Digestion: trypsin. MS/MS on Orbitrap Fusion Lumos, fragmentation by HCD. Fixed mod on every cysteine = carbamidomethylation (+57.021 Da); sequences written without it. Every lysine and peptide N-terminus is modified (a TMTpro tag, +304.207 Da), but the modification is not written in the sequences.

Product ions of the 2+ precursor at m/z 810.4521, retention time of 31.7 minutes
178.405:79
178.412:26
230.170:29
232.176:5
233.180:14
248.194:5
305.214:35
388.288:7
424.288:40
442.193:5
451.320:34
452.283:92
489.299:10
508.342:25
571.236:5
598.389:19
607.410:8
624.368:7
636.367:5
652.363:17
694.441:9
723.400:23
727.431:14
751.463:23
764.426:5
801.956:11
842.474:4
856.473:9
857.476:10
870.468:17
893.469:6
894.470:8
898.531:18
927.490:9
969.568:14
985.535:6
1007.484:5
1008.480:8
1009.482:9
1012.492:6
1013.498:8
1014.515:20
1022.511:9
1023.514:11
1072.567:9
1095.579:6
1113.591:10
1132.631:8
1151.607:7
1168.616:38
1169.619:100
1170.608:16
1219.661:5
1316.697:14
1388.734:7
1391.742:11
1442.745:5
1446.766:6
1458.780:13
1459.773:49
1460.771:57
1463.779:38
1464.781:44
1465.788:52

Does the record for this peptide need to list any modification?
No, none.

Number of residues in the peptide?
8 amino acid residues.

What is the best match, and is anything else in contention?
FPSQEEFK
ID confidence: confident, 99%
Competing matches: none

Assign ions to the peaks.
m/z 305.21: intact tag
m/z 424.29: a1
m/z 442.19: PSQE internal
m/z 451.32: y1
m/z 452.28: b1
m/z 571.24: PSQEE internal
m/z 598.39: y2
m/z 636.37: b3
m/z 727.43: y3
m/z 764.43: b4
m/z 856.47: y4
m/z 893.47: b5
m/z 1022.51: b6
m/z 1168.62: y7

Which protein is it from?
2-methoxy-6-polyprenyl-1,4-benzoquinol methylase, mitochondrial (COQ5, Q5HYK3), residues 291 to 298.